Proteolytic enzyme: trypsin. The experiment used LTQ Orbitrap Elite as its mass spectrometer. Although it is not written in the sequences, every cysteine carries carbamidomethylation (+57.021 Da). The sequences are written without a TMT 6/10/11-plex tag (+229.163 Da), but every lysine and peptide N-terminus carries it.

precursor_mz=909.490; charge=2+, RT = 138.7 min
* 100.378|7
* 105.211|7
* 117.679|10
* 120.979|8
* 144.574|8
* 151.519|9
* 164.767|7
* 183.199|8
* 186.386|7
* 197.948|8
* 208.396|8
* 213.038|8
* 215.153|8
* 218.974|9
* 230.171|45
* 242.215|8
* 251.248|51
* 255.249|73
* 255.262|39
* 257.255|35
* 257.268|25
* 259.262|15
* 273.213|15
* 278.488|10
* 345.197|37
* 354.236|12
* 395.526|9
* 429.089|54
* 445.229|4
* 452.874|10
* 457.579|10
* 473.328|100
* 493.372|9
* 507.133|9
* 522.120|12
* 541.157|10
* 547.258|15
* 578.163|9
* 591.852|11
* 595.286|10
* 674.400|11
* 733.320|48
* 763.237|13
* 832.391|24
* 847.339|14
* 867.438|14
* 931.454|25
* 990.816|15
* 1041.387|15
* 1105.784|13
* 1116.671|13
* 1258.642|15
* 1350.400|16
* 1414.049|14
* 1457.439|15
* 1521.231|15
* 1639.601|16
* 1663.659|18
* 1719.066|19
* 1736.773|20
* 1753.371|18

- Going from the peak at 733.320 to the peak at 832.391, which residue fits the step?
  The residue mass of valine (V) is 99.068, which matches the gap of 99.071.

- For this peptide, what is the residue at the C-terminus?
  Lysine, i.e. K.

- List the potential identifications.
  N[Deamidated]SDADVVIWDPK
Assignment confidence: 99%

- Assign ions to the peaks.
  473.328 -> y2; 345.197 -> b1; 547.258 -> b3; 733.320 -> b5; 832.391 -> b6; 931.454 -> b7; 230.171 -> intact tag

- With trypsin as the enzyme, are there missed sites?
  There are none.